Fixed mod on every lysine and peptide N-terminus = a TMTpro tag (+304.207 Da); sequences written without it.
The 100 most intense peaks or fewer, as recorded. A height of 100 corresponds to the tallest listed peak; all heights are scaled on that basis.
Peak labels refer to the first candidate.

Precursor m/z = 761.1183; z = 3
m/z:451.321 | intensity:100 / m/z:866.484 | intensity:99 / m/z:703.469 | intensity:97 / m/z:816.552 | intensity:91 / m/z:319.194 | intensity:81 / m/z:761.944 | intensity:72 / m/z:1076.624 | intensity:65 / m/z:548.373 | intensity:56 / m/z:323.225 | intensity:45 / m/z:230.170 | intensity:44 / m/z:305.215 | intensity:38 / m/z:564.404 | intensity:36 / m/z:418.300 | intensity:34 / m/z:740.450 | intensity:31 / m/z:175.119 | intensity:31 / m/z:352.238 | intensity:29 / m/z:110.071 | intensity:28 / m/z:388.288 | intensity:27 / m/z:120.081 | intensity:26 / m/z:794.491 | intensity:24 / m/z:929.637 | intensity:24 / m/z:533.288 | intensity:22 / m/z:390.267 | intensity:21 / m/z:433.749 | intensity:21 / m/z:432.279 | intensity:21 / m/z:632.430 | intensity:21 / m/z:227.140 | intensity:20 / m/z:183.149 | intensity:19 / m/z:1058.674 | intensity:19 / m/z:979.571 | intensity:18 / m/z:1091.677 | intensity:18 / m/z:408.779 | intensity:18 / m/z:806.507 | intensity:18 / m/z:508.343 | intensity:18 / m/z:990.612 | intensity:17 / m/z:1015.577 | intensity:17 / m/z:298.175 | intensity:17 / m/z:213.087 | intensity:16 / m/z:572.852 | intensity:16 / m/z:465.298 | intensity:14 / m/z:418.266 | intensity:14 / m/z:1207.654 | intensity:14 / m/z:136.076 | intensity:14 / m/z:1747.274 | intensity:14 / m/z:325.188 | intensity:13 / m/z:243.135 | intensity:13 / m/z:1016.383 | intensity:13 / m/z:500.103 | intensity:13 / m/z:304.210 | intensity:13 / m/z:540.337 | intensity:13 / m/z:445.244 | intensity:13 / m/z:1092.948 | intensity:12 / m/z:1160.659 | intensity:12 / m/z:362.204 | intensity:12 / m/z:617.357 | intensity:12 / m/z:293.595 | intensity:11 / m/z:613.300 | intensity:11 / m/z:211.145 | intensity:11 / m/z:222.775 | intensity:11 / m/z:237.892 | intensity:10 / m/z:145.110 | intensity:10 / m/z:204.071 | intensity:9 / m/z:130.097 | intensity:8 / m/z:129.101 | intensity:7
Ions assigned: 175.12 y1 +R | 866.48 y8 | 433.75 y8²⁺ | 979.57 y9 +L | 1076.62 y10 +P | 418.30 b1 +I | 632.43 b3 +TI | 703.47 b4 +A | 816.55 b5 +L | 929.64 b6 +L | 1058.67 b7 +E | 298.18 internal PVT | 110.07 immonium H | 305.22 tag ion
Peptide matches:
1) ITIALLEM(ox)PLPVTHSAVR (very high, 99%)
Mods: oxidation on M8
Monoisotopic mass: 2280.3200 Da
Error: +5.7 ppm
Explained intensity: 35%
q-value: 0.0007
Protein match: Pregnancy zone protein (Pzp, Q61838)
Residues: 1118-1135
Precursor neutral mass: 2280.333 Da
Order not shown by the fragments: T2-I3, P11-V17

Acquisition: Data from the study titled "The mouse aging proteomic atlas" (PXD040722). organism=Mus musculus. Conditions of this sample: strain: C57BL/6J; genotype: wild type; mixed in run: ages 6, 15, 24 and 30 months. Digested with trypsin. Spectra were acquired on Orbitrap Fusion Lumos.